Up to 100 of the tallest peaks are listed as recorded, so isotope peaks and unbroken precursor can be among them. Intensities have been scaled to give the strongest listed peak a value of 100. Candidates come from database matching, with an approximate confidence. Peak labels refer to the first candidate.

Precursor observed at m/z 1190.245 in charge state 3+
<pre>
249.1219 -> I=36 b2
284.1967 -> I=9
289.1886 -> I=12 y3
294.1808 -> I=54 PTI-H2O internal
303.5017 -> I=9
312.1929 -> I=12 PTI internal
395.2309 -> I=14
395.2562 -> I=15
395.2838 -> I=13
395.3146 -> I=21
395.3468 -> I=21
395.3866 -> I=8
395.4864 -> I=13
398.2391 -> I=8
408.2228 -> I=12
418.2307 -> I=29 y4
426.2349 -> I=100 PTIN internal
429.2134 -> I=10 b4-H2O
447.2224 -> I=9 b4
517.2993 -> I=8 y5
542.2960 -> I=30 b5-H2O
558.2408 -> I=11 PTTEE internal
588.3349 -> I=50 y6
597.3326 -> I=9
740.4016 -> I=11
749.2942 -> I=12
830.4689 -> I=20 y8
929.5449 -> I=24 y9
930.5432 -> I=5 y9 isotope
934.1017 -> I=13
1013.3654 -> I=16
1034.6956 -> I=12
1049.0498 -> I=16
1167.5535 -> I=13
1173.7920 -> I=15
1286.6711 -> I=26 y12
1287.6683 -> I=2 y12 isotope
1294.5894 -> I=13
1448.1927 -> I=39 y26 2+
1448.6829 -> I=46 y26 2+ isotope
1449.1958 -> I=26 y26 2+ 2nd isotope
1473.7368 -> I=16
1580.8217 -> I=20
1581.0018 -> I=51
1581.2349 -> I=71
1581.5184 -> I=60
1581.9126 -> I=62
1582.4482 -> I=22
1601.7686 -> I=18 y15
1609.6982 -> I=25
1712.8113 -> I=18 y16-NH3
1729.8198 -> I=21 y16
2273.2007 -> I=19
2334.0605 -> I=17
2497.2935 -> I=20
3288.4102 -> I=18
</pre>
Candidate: TFPTINPTTEEVIC[+57.0215]HVQEADQNDVNKAVEAAK (confidence 0.90)
Chemical formula: C152H242N42O55S
Bond coverage: 12 of 31
Residues the ladder does not order: T1-F2, P3-T4, I5-N6, P7-V16, E18-D20, Q21-D23, N25-K26, A30-K32

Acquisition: Origin (species): Schistosoma mansoni. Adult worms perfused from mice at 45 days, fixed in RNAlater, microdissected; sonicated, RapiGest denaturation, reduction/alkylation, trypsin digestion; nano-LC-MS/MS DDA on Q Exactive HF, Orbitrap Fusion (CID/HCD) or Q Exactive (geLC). Conditions of this sample: material: esophageal fragment; time: adult, 45 days after mouse infection. The peptides result from digestion with trypsin.